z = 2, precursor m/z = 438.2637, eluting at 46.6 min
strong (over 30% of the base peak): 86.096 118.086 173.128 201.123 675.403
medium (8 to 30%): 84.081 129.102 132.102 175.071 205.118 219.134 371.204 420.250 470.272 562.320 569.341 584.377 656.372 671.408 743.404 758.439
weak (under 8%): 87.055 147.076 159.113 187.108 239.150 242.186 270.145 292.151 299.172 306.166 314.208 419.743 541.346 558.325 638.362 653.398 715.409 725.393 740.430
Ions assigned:
- 118.086: y1
- 205.118: y2
- 292.151: y3
- 562.320: y6
- 675.403: y7
- 201.123: b2
- 314.208: b3
- 584.377: b6
- 671.408: b7
- 758.439: b8
- 187.108: y2-H2O
- 653.398: b7-H2O
- 740.430: b8-H2O
- 173.128: a2
- 147.076: internal SS-CO
- 175.071: internal SS
- 242.186: internal LK
- 84.081: imm K-NH3
- 86.096: imm L/I
Suggested sequence: SLLKAASSV, probability 0.99
PTMs: none
Precursor mass error: +0.5 ppm
Backbone bonds with an ion: 5 of 8
Protein match: ETS-related transcription factor Elf-2 (ELF2, Q15723)
Protein's organism: Homo sapiens
Measured neutral mass: 874.513 Da
Residues whose order the peaks leave open: S1-L2, K4-A6

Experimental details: This one is from Homo sapiens. Conditions of this sample: run type: fraction series; strain: SK-N-MC expressing HLA-A*02:01; material: cells; health: Ewing sarcoma; treatment: interferon gamma; dose: 100 IU/mL; time: 24 h; extract: HLA class I peptides (bb7.2 immunoprecipitation); fraction: 7. No protease was used to prepare these peptides. Mass spectrometer: Orbitrap Fusion. Fragmentation method: HCD.